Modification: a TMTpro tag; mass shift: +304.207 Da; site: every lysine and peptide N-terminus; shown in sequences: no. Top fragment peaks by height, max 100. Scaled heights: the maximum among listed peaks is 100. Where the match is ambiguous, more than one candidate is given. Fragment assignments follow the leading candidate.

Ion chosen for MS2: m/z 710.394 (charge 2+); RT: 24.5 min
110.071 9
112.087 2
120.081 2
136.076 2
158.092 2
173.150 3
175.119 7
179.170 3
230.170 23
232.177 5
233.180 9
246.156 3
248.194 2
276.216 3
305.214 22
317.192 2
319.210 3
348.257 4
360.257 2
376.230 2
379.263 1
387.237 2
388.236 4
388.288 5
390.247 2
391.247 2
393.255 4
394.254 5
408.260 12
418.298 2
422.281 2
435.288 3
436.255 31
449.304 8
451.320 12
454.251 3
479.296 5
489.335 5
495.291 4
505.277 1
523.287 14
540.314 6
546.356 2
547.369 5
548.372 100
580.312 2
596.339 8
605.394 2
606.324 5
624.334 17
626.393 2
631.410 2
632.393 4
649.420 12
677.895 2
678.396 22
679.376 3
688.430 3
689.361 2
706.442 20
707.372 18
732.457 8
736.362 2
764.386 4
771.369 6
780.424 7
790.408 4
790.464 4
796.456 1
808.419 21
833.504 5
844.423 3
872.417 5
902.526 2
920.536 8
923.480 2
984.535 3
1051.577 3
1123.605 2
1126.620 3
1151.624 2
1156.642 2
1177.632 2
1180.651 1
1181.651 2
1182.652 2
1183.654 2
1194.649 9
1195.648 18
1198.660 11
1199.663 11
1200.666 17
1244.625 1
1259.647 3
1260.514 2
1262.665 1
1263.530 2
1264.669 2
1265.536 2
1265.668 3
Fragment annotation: 451.320 y1, 548.372 y2, 649.420 y3, 796.456 y4, 984.535 y6, 436.255 b1, 523.287 b2, 624.334 b3, 771.369 b4, 872.417 b5, 631.410 y3-H2O, 632.393 y3-NH3, 732.457 y4-CH4SO, 833.504 y5-CH4SO, 920.536 y6-CH4SO, 505.277 b2-H2O, 606.324 b3-H2O, 707.372 b4-CH4SO, 808.419 b5-CH4SO, 408.260 a1, 495.291 a2, 596.339 a3, 844.423 a5, 678.396 precursor-CH4SO(2+), 305.214 tag ion
Suggested sequence: MSTM[Oxidation]TPK (99%)
Modified residues: oxidation on M4; Chemical formula: C48[13C]14H108N10[15N]4O18S2; Matched intensity: 52%; Source protein: Transmembrane emp24 domain-containing protein 2 (TMED2, Q15363); Position in protein: 98-104; Taxon: Homo sapiens; Observed mass: 1418.773 Da; Order not shown by the fragments: none

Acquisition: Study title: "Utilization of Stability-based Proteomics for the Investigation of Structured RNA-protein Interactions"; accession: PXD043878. The sample derives from Homo sapiens. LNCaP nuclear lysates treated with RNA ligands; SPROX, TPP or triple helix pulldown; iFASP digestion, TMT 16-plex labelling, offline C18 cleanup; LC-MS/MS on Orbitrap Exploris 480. Recorded for this sample: strain: LNCaP; material: nuclear lysate. The sample was digested using trypsin. The instrument in this experiment was Orbitrap Exploris 480; ions were fragmented by HCD.